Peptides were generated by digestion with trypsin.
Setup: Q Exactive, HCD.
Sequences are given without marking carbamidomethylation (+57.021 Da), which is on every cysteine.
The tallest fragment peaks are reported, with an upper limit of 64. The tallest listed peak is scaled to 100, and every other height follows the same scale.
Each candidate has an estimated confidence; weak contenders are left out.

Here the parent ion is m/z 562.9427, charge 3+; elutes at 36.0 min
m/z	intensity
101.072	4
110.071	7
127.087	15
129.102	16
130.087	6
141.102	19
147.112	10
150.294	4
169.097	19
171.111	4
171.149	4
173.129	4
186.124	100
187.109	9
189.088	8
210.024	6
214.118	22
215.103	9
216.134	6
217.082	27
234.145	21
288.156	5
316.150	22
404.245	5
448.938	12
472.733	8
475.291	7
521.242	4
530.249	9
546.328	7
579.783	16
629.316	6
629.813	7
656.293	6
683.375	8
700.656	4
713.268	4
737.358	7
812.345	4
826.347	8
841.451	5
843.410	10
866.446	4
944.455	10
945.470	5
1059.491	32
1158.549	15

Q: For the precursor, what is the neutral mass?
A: 1685.806 Da. Working: subtract the proton mass 1.00728 from the m/z, then multiply by 3.

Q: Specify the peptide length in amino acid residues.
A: The peptide is 16 residues long.

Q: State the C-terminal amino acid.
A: Lysine (K).

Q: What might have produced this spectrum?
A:
1. NVTDVVDTCHAAGISK (99%)

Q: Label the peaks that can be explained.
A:
mz,ion
110.071,imm(H)
129.102,y1-H2O
130.087,y1-NH3
147.112,y1
171.111,int GI
186.124,a2
187.109,int DV-CO
189.088,int TD-CO
214.118,b2
215.103,int DV
216.134,y2-H2O
217.082,int TD
234.145,y2
316.150,int VTD
404.245,y4
472.733,y9++
475.291,y5
521.242,y10-H2O++
530.249,y10++
546.328,y6
579.783,y11++
629.316,y12++
629.813,y12++ M+1
683.375,y7
737.358,y14++
843.410,y8
944.455,y9
1059.491,y10
1158.549,y11